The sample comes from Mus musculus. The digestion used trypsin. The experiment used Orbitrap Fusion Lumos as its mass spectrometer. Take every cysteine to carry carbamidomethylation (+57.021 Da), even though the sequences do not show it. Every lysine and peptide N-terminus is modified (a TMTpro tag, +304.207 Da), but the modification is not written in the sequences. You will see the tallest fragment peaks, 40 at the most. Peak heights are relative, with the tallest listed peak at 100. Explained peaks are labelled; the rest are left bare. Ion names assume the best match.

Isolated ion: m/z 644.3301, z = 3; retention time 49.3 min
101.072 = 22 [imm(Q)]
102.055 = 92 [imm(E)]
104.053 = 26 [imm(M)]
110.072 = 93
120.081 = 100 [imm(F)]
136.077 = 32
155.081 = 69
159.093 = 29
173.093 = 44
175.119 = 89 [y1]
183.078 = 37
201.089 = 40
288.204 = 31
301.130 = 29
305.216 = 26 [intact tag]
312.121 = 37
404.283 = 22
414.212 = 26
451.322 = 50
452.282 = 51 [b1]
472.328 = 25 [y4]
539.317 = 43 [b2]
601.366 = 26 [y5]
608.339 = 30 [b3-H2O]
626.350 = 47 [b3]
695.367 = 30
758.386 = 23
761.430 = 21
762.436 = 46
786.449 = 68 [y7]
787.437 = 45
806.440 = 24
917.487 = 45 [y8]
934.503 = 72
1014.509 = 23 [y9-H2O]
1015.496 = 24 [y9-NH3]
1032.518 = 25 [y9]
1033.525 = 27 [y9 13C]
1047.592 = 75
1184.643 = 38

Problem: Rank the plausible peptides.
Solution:
* FSSCIDMGQELLAR: 99%

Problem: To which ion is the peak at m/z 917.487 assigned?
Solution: The annotation at m/z 917.487 is y8, which stands for the last 8 residues (MGQELLAR), charge 1+.

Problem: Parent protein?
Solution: Spectrin beta chain (Sptbn2, Q68FG2), residues 1963 to 1976.

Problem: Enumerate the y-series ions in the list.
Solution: y1, y4, y5, y7, y8 and y9.